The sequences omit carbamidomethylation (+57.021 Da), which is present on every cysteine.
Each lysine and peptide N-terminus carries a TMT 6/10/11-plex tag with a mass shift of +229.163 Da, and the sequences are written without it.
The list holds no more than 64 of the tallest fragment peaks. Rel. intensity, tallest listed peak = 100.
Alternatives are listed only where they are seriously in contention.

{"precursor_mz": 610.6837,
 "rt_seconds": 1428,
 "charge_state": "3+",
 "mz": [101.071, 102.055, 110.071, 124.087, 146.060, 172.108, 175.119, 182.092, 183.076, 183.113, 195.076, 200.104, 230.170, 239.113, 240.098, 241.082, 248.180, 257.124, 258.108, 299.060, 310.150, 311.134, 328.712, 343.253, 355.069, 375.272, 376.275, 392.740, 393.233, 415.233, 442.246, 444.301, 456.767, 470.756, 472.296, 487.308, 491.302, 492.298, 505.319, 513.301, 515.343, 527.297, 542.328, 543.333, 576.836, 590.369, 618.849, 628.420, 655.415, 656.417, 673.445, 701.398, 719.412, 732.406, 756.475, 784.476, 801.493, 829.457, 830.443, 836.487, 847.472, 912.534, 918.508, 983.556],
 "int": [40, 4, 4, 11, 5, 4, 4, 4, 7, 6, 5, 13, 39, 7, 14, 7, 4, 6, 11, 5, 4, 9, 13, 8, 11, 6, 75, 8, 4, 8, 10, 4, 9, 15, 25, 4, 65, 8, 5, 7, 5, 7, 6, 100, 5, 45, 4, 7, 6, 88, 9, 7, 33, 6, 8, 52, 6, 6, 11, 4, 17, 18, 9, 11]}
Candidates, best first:
#1 LEALQQAQEVDK	very high
Precursor mass error: -0.4 ppm
Protein match: Ribosome quality control complex subunit NEMF (NEMF, A0A8V0Z307)
Species: Gallus gallus
Order not fixed by the main ion series: none
Peaks accounted for:
mz,ion
543.333,b3
656.417,b4
376.275,y1
491.302,y2
784.476,b5
590.369,y3
101.071,imm Q
230.170,tag ion
719.412,y4
472.296,b2
912.534,b6
847.472,y5
240.098,internal QE-H2O
200.104,internal QA
258.108,internal QE
830.443,y5-NH3
918.508,y6
415.233,y5-H2O²⁺
756.475,a5
343.253,b1
628.420,a4
701.398,y4-H2O
257.124,internal QQ
829.457,y5-H2O
515.343,a3
444.301,a2
102.055,imm E
172.108,internal QA-CO

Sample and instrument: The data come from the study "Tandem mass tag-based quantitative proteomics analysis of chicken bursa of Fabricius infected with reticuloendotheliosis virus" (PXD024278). The sample analysed here came from Gallus gallus. Recorded for this sample: strain: specific-pathogen-free chicken; material: bursa of Fabricius; fraction: 8. Proteins were digested with trypsin. MS/MS on Q Exactive Plus, fragmentation by HCD.